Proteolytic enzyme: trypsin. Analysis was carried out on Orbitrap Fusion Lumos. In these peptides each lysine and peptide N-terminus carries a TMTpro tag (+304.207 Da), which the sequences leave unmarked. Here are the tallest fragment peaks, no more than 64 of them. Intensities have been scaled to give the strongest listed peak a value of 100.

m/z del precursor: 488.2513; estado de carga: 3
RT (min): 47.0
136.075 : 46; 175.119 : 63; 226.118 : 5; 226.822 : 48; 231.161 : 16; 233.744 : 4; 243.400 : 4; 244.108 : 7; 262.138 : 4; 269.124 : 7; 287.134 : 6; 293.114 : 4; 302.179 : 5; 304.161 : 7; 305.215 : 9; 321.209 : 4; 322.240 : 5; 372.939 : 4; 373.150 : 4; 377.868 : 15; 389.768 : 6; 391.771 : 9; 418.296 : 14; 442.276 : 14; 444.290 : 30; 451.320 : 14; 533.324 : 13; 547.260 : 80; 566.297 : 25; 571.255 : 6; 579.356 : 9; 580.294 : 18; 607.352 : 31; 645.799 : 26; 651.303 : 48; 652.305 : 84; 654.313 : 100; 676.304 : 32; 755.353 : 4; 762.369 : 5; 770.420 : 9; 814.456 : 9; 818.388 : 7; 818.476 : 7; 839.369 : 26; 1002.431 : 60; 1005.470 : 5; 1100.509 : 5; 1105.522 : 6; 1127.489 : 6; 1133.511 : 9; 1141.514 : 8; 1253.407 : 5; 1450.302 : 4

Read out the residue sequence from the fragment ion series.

The precursor, m/z 488.2513 with charge state 3+, has neutral mass 1461.732 Da.

Stepping through the y ions from the C-terminus, beginning from water plus a proton (19.018):
y1 175.119: +156.101 = R
y2 304.161: +129.042 = E
y4 547.260: +243.099 = maybe D + Q, or E + N, or G + W; order not shown
y5 676.304: +129.044 = E
y6 839.369: +163.065 = Y
y7 1002.431: +163.062 = Y
Delta (MH+ - last y): 460.31 = R with the terminal +304.21

The steps fix RYYE{243.099}ER, where a mass stands for residues that they leave open.

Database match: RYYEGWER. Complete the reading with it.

243.099: GW, 243.101 by calculation
Whole peptide: calculated 1461.733 Da, measured 1461.732.

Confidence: high
Ion assignments: 136.075 is Imm-Y, 175.119 is y1, 231.161 is b1++, 287.134 is y2-NH3, 304.161 is y2, 305.215 is tag ion, 373.150 is int(EGW), 547.260 is y4, 580.294 is b6++, 607.352 is b2-NH3, 676.304 is y5, 770.420 is b3-NH3, 839.369 is y6, 1002.431 is y7